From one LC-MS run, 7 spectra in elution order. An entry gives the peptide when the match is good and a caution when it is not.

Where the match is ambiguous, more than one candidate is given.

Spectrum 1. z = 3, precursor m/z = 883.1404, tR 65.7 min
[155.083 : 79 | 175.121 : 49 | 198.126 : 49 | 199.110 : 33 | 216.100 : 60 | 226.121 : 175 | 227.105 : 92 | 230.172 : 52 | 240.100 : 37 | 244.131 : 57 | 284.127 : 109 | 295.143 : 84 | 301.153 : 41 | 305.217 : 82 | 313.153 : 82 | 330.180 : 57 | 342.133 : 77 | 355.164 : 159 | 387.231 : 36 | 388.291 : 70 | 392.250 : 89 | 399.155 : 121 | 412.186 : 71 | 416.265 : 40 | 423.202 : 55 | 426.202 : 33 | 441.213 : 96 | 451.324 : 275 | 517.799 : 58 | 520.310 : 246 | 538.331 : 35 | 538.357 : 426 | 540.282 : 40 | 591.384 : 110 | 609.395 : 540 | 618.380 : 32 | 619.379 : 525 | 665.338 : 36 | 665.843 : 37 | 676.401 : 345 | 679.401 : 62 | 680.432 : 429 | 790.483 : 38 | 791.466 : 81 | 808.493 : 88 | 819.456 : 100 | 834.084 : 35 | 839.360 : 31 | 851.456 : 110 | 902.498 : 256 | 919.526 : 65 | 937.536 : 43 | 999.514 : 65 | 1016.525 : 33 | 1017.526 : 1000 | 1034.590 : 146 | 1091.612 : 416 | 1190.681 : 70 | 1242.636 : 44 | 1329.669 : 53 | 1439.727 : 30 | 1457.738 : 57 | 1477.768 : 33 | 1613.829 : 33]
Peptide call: [TMTpro]-SQVGPEDPQSQVGPEQAASK[TMTpro], 0.99
PTMs: a TMTpro tag on the N-terminus and a TMTpro tag on K20; Share of listed intensity explained: 87%; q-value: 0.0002; Organism: Mus musculus
Marked peaks:
[155.083 : 79 "int(GP)" | 175.121 : 49 "?" | 198.126 : 49 "int(PQ-28)" | 199.110 : 33 "int(PE-28)" | 216.100 : 60 "int(QS)" | 226.121 : 175 "int(PQ)" | 227.105 : 92 "int(PE)" | 230.172 : 52 "?" | 240.100 : 37 "?" | 244.131 : 57 "?" | 284.127 : 109 "int(GPE)" | 295.143 : 84 "int(PQS-18)" | 301.153 : 41 "?" | 305.217 : 82 "intact tag" | 313.153 : 82 "int(PQS)" | 330.180 : 57 "?" | 342.133 : 77 "int(PED)" | 355.164 : 159 "int(PEQ)" | 387.231 : 36 "?" | 388.291 : 70 "?" | 392.250 : 89 "b1" | 399.155 : 121 "int(GPED)" | 412.186 : 71 "int(GPEQ)" | 416.265 : 40 "?" | 423.202 : 55 "?" | 426.202 : 33 "int(PEQA)" | 441.213 : 96 "int(PQSQ)" | 451.324 : 275 "y1" | 517.799 : 58 "y7^2" | 520.310 : 246 "b2" | 538.331 : 35 "?" | 538.357 : 426 "y2" | 540.282 : 40 "int(PQSQV)" | 591.384 : 110 "a3" | 609.395 : 540 "y3" | 618.380 : 32 "?" | 619.379 : 525 "b3" | 665.338 : 36 "?" | 665.843 : 37 "?" | 676.401 : 345 "b4" | 679.401 : 62 "?" | 680.432 : 429 "y4" | 790.483 : 38 "y5-18" | 791.466 : 81 "y5-17" | 808.493 : 88 "y5" | 819.456 : 100 "?" | 834.084 : 35 "?" | 839.360 : 31 "?" | 851.456 : 110 "?" | 902.498 : 256 "b6" | 919.526 : 65 "y6-18" | 937.536 : 43 "y6" | 999.514 : 65 "b7-18" | 1016.525 : 33 "?" | 1017.526 : 1000 "b7" | 1034.590 : 146 "y7" | 1091.612 : 416 "y8" | 1190.681 : 70 "y9" | 1242.636 : 44 "b9" | 1329.669 : 53 "b10" | 1439.727 : 30 "b11-18" | 1457.738 : 57 "b11" | 1477.768 : 33 "?" | 1613.829 : 33 "b13"]

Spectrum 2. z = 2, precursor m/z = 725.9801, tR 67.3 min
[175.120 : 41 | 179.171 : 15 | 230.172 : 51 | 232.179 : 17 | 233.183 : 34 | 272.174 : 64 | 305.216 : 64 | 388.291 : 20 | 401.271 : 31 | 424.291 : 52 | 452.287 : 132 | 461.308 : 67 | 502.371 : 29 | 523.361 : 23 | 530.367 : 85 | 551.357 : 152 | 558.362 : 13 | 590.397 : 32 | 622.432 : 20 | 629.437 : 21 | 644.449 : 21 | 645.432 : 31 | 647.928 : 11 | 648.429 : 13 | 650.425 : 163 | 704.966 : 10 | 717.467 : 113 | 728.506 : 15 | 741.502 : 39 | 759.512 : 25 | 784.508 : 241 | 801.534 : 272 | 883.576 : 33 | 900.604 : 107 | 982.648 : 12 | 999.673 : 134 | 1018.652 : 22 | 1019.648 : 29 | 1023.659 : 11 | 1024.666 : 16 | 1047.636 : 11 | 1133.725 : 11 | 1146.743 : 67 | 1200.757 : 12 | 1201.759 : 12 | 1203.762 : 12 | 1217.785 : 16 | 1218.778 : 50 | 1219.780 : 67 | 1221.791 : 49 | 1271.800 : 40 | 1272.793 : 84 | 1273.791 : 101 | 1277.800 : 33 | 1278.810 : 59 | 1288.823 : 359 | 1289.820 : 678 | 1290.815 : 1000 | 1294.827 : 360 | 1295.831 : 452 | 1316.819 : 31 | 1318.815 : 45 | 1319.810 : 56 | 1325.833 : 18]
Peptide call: [TMTpro]-FVVPK[TMTpro]PR, 0.99
PTMs: a TMTpro tag on the N-terminus and a TMTpro tag on K5; Share of listed intensity explained: 29%; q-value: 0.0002; Organism: Mus musculus
Marked peaks:
[175.120 : 41 "y1" | 179.171 : 15 "?" | 230.172 : 51 "?" | 232.179 : 17 "?" | 233.183 : 34 "?" | 272.174 : 64 "y2" | 305.216 : 64 "intact tag" | 388.291 : 20 "?" | 401.271 : 31 "y4^2" | 424.291 : 52 "a1" | 452.287 : 132 "b1" | 461.308 : 67 "?" | 502.371 : 29 "?" | 523.361 : 23 "a2" | 530.367 : 85 "?" | 551.357 : 152 "b2" | 558.362 : 13 "?" | 590.397 : 32 "b5^2" | 622.432 : 20 "a3" | 629.437 : 21 "int(VPK[TMTpro])" | 644.449 : 21 "?" | 645.432 : 31 "?" | 647.928 : 11 "?" | 648.429 : 13 "?" | 650.425 : 163 "b3" | 704.966 : 10 "?" | 717.467 : 113 "prec-17^2" | 728.506 : 15 "int(VVPK[TMTpro])" | 741.502 : 39 "?" | 759.512 : 25 "?" | 784.508 : 241 "y4-17" | 801.534 : 272 "y4" | 883.576 : 33 "y5-17" | 900.604 : 107 "y5" | 982.648 : 12 "y6-17" | 999.673 : 134 "y6" | 1018.652 : 22 "?" | 1019.648 : 29 "?" | 1023.659 : 11 "?" | 1024.666 : 16 "?" | 1047.636 : 11 "?" | 1133.725 : 11 "?" | 1146.743 : 67 "?" | 1200.757 : 12 "?" | 1201.759 : 12 "?" | 1203.762 : 12 "?" | 1217.785 : 16 "?" | 1218.778 : 50 "?" | 1219.780 : 67 "?" | 1221.791 : 49 "?" | 1271.800 : 40 "?" | 1272.793 : 84 "?" | 1273.791 : 101 "?" | 1277.800 : 33 "?" | 1278.810 : 59 "?" | 1288.823 : 359 "?" | 1289.820 : 678 "?" | 1290.815 : 1000 "?" | 1294.827 : 360 "?" | 1295.831 : 452 "?" | 1316.819 : 31 "?" | 1318.815 : 45 "?" | 1319.810 : 56 "?" | 1325.833 : 18 "?"]

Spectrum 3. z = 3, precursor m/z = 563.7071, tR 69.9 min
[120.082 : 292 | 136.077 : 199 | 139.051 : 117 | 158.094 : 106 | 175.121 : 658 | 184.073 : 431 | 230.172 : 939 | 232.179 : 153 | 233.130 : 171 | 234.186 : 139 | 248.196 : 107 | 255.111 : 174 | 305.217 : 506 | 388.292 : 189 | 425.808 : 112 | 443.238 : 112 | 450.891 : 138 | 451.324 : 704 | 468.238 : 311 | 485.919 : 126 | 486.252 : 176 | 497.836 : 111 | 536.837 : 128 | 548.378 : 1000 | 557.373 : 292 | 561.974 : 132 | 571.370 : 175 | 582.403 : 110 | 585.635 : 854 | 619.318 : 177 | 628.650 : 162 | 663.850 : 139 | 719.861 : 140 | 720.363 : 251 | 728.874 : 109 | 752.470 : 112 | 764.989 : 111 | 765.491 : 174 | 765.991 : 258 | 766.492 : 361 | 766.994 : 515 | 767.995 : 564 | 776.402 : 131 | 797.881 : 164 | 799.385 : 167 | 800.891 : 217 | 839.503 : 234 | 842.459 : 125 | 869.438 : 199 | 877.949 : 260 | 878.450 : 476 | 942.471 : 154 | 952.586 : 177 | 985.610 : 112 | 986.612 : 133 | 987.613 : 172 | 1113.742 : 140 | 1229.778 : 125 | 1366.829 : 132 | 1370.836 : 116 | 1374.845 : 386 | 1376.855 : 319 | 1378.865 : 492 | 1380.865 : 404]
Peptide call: [TMTpro]-K[TMTpro]IFSGPK[TMTpro], 0.70; alternatively [TMTpro]-K[TMTpro]LFSGPK[TMTpro], 0.20
Marked peaks (top candidate):
[120.082 : 292 "immonium F" | 136.077 : 199 "?" | 139.051 : 117 "?" | 158.094 : 106 "?" | 175.121 : 658 "?" | 184.073 : 431 "?" | 230.172 : 939 "?" | 232.179 : 153 "?" | 233.130 : 171 "?" | 234.186 : 139 "?" | 248.196 : 107 "?" | 255.111 : 174 "?" | 305.217 : 506 "intact tag" | 388.292 : 189 "?" | 425.808 : 112 "b2^2" | 443.238 : 112 "?" | 450.891 : 138 "?" | 451.324 : 704 "y1" | 468.238 : 311 "?" | 485.919 : 126 "?" | 486.252 : 176 "?" | 497.836 : 111 "?" | 536.837 : 128 "?" | 548.378 : 1000 "y2" | 557.373 : 292 "?" | 561.974 : 132 "?" | 571.370 : 175 "b5^2" | 582.403 : 110 "?" | 585.635 : 854 "?" | 619.318 : 177 "?" | 628.650 : 162 "?" | 663.850 : 139 "?" | 719.861 : 140 "?" | 720.363 : 251 "?" | 728.874 : 109 "?" | 752.470 : 112 "?" | 764.989 : 111 "?" | 765.491 : 174 "?" | 765.991 : 258 "?" | 766.492 : 361 "?" | 766.994 : 515 "?" | 767.995 : 564 "?" | 776.402 : 131 "?" | 797.881 : 164 "?" | 799.385 : 167 "?" | 800.891 : 217 "?" | 839.503 : 234 "y5" | 842.459 : 125 "?" | 869.438 : 199 "?" | 877.949 : 260 "?" | 878.450 : 476 "?" | 942.471 : 154 "?" | 952.586 : 177 "y6" | 985.610 : 112 "?" | 986.612 : 133 "?" | 987.613 : 172 "?" | 1113.742 : 140 "?" | 1229.778 : 125 "?" | 1366.829 : 132 "?" | 1370.836 : 116 "?" | 1374.845 : 386 "?" | 1376.855 : 319 "?" | 1378.865 : 492 "?" | 1380.865 : 404 "?"]

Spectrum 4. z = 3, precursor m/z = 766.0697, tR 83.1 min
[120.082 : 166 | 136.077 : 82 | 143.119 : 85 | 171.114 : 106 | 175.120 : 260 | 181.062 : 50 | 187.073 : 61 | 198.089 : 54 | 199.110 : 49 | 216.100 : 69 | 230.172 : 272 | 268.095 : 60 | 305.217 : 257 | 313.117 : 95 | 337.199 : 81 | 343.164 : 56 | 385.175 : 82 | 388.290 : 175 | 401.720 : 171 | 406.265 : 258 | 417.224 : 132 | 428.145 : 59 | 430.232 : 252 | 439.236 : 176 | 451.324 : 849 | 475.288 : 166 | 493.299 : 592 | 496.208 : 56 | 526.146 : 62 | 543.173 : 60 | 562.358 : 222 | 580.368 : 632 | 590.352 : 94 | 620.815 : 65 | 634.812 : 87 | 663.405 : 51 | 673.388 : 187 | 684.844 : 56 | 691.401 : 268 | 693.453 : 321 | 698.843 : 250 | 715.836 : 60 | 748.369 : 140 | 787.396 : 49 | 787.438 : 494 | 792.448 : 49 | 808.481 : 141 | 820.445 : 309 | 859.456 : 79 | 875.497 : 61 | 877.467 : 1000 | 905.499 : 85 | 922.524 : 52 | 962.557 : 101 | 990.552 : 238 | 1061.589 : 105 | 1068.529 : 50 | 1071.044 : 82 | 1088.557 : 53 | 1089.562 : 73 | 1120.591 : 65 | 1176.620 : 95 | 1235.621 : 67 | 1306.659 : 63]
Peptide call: [TMTpro]-REESEEGFQIPATITER, 0.90
PTMs: a TMTpro tag on the N-terminus; Share of listed intensity explained: 14%; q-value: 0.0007; Organism: Mus musculus
Marked peaks:
[120.082 : 166 "immonium F" | 136.077 : 82 "?" | 143.119 : 85 "?" | 171.114 : 106 "?" | 175.120 : 260 "y1" | 181.062 : 50 "?" | 187.073 : 61 "?" | 198.089 : 54 "?" | 199.110 : 49 "?" | 216.100 : 69 "?" | 230.172 : 272 "?" | 268.095 : 60 "?" | 305.217 : 257 "intact tag" | 313.117 : 95 "?" | 337.199 : 81 "?" | 343.164 : 56 "?" | 385.175 : 82 "?" | 388.290 : 175 "?" | 401.720 : 171 "?" | 406.265 : 258 "?" | 417.224 : 132 "?" | 428.145 : 59 "?" | 430.232 : 252 "?" | 439.236 : 176 "?" | 451.324 : 849 "?" | 475.288 : 166 "?" | 493.299 : 592 "?" | 496.208 : 56 "?" | 526.146 : 62 "?" | 543.173 : 60 "?" | 562.358 : 222 "?" | 580.368 : 632 "?" | 590.352 : 94 "?" | 620.815 : 65 "?" | 634.812 : 87 "b8^2" | 663.405 : 51 "?" | 673.388 : 187 "?" | 684.844 : 56 "?" | 691.401 : 268 "?" | 693.453 : 321 "?" | 698.843 : 250 "b9^2" | 715.836 : 60 "?" | 748.369 : 140 "?" | 787.396 : 49 "?" | 787.438 : 494 "y7" | 792.448 : 49 "?" | 808.481 : 141 "?" | 820.445 : 309 "?" | 859.456 : 79 "?" | 875.497 : 61 "?" | 877.467 : 1000 "?" | 905.499 : 85 "?" | 922.524 : 52 "?" | 962.557 : 101 "?" | 990.552 : 238 "?" | 1061.589 : 105 "?" | 1068.529 : 50 "?" | 1071.044 : 82 "?" | 1088.557 : 53 "?" | 1089.562 : 73 "?" | 1120.591 : 65 "?" | 1176.620 : 95 "?" | 1235.621 : 67 "?" | 1306.659 : 63 "?"]

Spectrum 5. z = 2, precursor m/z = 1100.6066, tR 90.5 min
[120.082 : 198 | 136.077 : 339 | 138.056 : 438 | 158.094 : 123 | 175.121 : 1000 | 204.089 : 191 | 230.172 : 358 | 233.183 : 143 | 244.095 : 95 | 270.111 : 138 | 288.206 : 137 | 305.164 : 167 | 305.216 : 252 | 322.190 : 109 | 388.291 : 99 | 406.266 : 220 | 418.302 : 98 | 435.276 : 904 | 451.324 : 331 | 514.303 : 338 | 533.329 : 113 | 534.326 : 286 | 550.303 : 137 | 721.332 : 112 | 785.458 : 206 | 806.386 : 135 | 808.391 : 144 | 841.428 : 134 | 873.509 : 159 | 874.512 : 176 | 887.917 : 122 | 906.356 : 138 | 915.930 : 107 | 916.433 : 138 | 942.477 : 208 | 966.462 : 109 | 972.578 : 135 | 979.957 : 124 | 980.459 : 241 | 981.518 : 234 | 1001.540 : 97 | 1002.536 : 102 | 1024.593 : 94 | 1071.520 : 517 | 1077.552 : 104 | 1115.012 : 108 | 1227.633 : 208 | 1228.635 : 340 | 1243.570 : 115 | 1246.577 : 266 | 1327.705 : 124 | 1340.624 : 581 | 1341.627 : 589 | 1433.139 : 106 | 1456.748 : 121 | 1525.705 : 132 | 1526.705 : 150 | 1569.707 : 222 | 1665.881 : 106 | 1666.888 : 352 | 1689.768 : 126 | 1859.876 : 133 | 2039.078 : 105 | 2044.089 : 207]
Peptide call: [TMTpro]-IDSDGDGLVTTEELK[TMTpro], 0.90
PTMs: a TMTpro tag on the N-terminus and a TMTpro tag on K15; Share of listed intensity explained: 7%; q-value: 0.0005; Organism: Mus musculus
Marked peaks:
[120.082 : 198 "?" | 136.077 : 339 "?" | 138.056 : 438 "?" | 158.094 : 123 "?" | 175.121 : 1000 "?" | 204.089 : 191 "?" | 230.172 : 358 "?" | 233.183 : 143 "?" | 244.095 : 95 "?" | 270.111 : 138 "?" | 288.206 : 137 "?" | 305.164 : 167 "?" | 305.216 : 252 "intact tag" | 322.190 : 109 "?" | 388.291 : 99 "?" | 406.266 : 220 "?" | 418.302 : 98 "b1" | 435.276 : 904 "?" | 451.324 : 331 "y1" | 514.303 : 338 "?" | 533.329 : 113 "b2" | 534.326 : 286 "?" | 550.303 : 137 "?" | 721.332 : 112 "?" | 785.458 : 206 "?" | 806.386 : 135 "?" | 808.391 : 144 "?" | 841.428 : 134 "?" | 873.509 : 159 "?" | 874.512 : 176 "?" | 887.917 : 122 "?" | 906.356 : 138 "?" | 915.930 : 107 "?" | 916.433 : 138 "?" | 942.477 : 208 "?" | 966.462 : 109 "?" | 972.578 : 135 "?" | 979.957 : 124 "?" | 980.459 : 241 "?" | 981.518 : 234 "?" | 1001.540 : 97 "?" | 1002.536 : 102 "?" | 1024.593 : 94 "y6" | 1071.520 : 517 "?" | 1077.552 : 104 "b8" | 1115.012 : 108 "?" | 1227.633 : 208 "?" | 1228.635 : 340 "?" | 1243.570 : 115 "?" | 1246.577 : 266 "?" | 1327.705 : 124 "?" | 1340.624 : 581 "?" | 1341.627 : 589 "?" | 1433.139 : 106 "?" | 1456.748 : 121 "?" | 1525.705 : 132 "?" | 1526.705 : 150 "?" | 1569.707 : 222 "?" | 1665.881 : 106 "?" | 1666.888 : 352 "?" | 1689.768 : 126 "?" | 1859.876 : 133 "?" | 2039.078 : 105 "?" | 2044.089 : 207 "?"]

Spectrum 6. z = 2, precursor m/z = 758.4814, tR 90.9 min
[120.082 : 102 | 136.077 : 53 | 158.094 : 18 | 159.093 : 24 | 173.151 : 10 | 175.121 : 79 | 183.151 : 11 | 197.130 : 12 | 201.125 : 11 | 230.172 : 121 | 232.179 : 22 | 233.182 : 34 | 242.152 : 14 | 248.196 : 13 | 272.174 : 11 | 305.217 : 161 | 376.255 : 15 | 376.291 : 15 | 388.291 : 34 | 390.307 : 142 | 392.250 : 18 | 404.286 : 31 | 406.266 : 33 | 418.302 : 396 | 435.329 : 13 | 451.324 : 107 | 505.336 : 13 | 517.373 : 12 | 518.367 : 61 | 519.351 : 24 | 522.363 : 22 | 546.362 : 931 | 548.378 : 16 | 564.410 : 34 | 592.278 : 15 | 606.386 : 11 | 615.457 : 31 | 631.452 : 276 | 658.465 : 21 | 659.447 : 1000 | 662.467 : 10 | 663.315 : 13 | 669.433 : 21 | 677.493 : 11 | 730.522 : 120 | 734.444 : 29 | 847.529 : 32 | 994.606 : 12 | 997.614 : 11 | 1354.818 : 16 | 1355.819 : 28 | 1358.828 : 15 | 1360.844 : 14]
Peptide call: [TMTpro]-TISQLFAK[TMTpro], 0.90
PTMs: a TMTpro tag on the N-terminus and a TMTpro tag on K8; Share of listed intensity explained: 13%; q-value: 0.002; Organism: Mus musculus
Marked peaks:
[120.082 : 102 "immonium F" | 136.077 : 53 "?" | 158.094 : 18 "?" | 159.093 : 24 "?" | 173.151 : 10 "?" | 175.121 : 79 "?" | 183.151 : 11 "?" | 197.130 : 12 "?" | 201.125 : 11 "?" | 230.172 : 121 "?" | 232.179 : 22 "?" | 233.182 : 34 "?" | 242.152 : 14 "?" | 248.196 : 13 "?" | 272.174 : 11 "?" | 305.217 : 161 "intact tag" | 376.255 : 15 "?" | 376.291 : 15 "?" | 388.291 : 34 "?" | 390.307 : 142 "?" | 392.250 : 18 "?" | 404.286 : 31 "?" | 406.266 : 33 "b1" | 418.302 : 396 "?" | 435.329 : 13 "?" | 451.324 : 107 "y1" | 505.336 : 13 "y2-17" | 517.373 : 12 "?" | 518.367 : 61 "?" | 519.351 : 24 "b2" | 522.363 : 22 "y2" | 546.362 : 931 "?" | 548.378 : 16 "?" | 564.410 : 34 "?" | 592.278 : 15 "?" | 606.386 : 11 "b3" | 615.457 : 31 "?" | 631.452 : 276 "?" | 658.465 : 21 "?" | 659.447 : 1000 "?" | 662.467 : 10 "?" | 663.315 : 13 "?" | 669.433 : 21 "y3" | 677.493 : 11 "?" | 730.522 : 120 "?" | 734.444 : 29 "b4" | 847.529 : 32 "b5" | 994.606 : 12 "b6" | 997.614 : 11 "y6" | 1354.818 : 16 "?" | 1355.819 : 28 "?" | 1358.828 : 15 "?" | 1360.844 : 14 "?"]

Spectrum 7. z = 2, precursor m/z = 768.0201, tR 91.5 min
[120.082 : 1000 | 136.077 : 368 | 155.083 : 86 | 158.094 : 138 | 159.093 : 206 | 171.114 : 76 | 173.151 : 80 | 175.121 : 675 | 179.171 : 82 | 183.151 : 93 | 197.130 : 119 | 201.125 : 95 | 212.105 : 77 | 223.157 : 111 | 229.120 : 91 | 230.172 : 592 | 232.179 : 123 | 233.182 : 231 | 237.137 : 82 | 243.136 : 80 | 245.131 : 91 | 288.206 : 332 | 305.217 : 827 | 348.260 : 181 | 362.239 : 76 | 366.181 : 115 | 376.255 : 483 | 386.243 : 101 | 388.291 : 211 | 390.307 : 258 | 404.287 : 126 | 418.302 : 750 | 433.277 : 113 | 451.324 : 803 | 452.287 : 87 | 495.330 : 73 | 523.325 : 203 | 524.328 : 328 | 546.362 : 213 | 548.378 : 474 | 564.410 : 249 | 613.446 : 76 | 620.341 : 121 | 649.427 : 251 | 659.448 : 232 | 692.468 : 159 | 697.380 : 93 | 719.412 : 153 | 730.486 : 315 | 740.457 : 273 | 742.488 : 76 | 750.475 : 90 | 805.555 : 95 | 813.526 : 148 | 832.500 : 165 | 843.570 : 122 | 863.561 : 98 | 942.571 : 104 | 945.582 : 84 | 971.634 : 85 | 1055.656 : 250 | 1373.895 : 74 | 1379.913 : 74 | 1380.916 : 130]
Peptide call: [TMTpro]-AGILAIQLK[TMTpro], 0.99
PTMs: a TMTpro tag on the N-terminus and a TMTpro tag on K9; Share of listed intensity explained: 28%; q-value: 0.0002; Organism: Mus musculus
Marked peaks:
[120.082 : 1000 "?" | 136.077 : 368 "?" | 155.083 : 86 "?" | 158.094 : 138 "?" | 159.093 : 206 "?" | 171.114 : 76 "?" | 173.151 : 80 "?" | 175.121 : 675 "?" | 179.171 : 82 "?" | 183.151 : 93 "?" | 197.130 : 119 "?" | 201.125 : 95 "?" | 212.105 : 77 "?" | 223.157 : 111 "?" | 229.120 : 91 "?" | 230.172 : 592 "?" | 232.179 : 123 "?" | 233.182 : 231 "?" | 237.137 : 82 "?" | 243.136 : 80 "?" | 245.131 : 91 "?" | 288.206 : 332 "?" | 305.217 : 827 "intact tag" | 348.260 : 181 "a1" | 362.239 : 76 "?" | 366.181 : 115 "?" | 376.255 : 483 "b1" | 386.243 : 101 "?" | 388.291 : 211 "?" | 390.307 : 258 "?" | 404.287 : 126 "?" | 418.302 : 750 "?" | 433.277 : 113 "b2" | 451.324 : 803 "y1" | 452.287 : 87 "?" | 495.330 : 73 "?" | 523.325 : 203 "?" | 524.328 : 328 "?" | 546.362 : 213 "b3" | 548.378 : 474 "?" | 564.410 : 249 "y2" | 613.446 : 76 "?" | 620.341 : 121 "?" | 649.427 : 251 "?" | 659.448 : 232 "b4" | 692.468 : 159 "y3" | 697.380 : 93 "?" | 719.412 : 153 "?" | 730.486 : 315 "b5" | 740.457 : 273 "?" | 742.488 : 76 "?" | 750.475 : 90 "?" | 805.555 : 95 "y4" | 813.526 : 148 "?" | 832.500 : 165 "?" | 843.570 : 122 "b6" | 863.561 : 98 "?" | 942.571 : 104 "?" | 945.582 : 84 "?" | 971.634 : 85 "b7" | 1055.656 : 250 "?" | 1373.895 : 74 "?" | 1379.913 : 74 "?" | 1380.916 : 130 "?"]

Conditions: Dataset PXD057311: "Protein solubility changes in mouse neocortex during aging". This sample is of Mus musculus origin. Neocortex tissue fractions run on short gels, in-gel trypsin digestion, TMT 18-plex labelling, pooling, basic pH reverse phase fractionation, nano C18 LC-MS/MS (90 min gradient) in data-dependent HCD mode on an Orbitrap. The sample: run type: fraction series; material: neocortex; fraction: basic pH fraction 42. Proteolysis was carried out with trypsin. Instrument: Orbitrap Exploris 480, HCD.